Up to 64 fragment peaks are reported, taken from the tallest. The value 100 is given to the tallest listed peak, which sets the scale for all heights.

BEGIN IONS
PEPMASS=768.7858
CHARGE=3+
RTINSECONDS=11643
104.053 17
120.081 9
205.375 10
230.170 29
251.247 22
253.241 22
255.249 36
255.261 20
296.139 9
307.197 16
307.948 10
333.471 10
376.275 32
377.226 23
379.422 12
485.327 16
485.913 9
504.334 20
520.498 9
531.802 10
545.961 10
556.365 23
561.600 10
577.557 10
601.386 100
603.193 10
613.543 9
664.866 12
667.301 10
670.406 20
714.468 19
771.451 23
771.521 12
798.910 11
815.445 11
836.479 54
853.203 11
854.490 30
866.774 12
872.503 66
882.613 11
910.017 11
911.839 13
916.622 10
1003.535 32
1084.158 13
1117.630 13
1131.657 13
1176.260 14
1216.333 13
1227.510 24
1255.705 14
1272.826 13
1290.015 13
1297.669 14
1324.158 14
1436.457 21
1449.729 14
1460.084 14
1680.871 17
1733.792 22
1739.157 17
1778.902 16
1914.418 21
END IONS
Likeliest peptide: [TMT6plex]-AALAGGTTMILDFVIPQK[TMT6plex]
How sure: 99%
Modifications: a TMT 6/10/11-plex tag on the N-terminus and a TMT 6/10/11-plex tag on K18
Formula: C100[13C]8H180N22[15N]2O28S
Theoretical neutral mass: 2303.3329 Da
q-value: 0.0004
Protein match: Dihydropyrimidinase (A0A3Q2CQB2)
Residues: 85-102
Species: Cyprinodon variegatus
Observed mass: 2303.336 Da
Marked peaks: immonium M (104.053), immonium F (120.081), intact tag (230.170), y1 (376.275), b3 (485.327), y2 (504.334), b4 (556.365), y3 (601.386), b6 (670.406), y4 (714.468), b7 (771.451), b8-H2O (854.490), b8 (872.503), b9 (1003.535)

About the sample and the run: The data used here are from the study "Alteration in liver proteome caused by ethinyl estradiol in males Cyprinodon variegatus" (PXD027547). The sample was prepared from Cyprinodon variegatus. Sample conditions: run type: fraction series; material: liver; sex: male; TMT mix: 5 ethinyl estradiol 100 ng/L pools and 5 solvent control (DMSO) pools; time: 7 days exposure. Digested with trypsin. Which instrument? LTQ Orbitrap Elite.